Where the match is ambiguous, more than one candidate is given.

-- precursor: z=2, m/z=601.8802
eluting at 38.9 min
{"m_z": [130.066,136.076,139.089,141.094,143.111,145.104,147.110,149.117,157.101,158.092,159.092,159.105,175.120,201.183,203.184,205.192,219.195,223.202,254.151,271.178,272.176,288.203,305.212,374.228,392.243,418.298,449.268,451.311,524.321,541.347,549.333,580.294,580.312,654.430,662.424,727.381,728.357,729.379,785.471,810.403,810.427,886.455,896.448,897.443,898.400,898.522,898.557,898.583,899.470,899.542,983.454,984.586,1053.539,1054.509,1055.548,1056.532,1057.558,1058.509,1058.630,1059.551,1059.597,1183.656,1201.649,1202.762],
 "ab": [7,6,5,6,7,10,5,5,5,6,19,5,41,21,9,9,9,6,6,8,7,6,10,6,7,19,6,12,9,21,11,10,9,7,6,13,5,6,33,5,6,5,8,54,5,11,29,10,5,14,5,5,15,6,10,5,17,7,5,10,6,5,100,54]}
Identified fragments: {"158.092": "y1-NH3", "175.120": "y1", "254.151": "internal-PGV", "271.178": "y5++", "288.203": "y2", "305.212": "cleaved tag", "418.298": "b1", "524.321": "y5-NH3", "541.347": "y5", "549.333": "b2", "654.430": "y6", "662.424": "b3", "785.471": "y7", "1202.762": "precursor"}
Rank 1: (+304.21)-IMLPGVLR [confident, 99%]
Mods: an iTRAQ 8-plex tag on the N-terminus
Calculated monoisotopic mass: 1201.7524 Da
Precursor mass error: -5.4 ppm
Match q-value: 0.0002
Protein match: H/ACA ribonucleoprotein complex subunit DKC1 (DKC1, A0ABI7VTA7)
Position in protein: 435-442
Species: Felis catus
Order not shown by the fragments: P4-V6

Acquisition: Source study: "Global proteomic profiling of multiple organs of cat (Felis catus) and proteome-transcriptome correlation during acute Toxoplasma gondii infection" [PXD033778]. The sample is from Felis catus. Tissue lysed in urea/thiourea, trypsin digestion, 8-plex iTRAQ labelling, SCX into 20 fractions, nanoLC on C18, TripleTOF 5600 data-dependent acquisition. Recorded for this sample: time: 7 days post-infection. Peptides were produced with trypsin as the protease. Data acquired on TripleTOF 5600.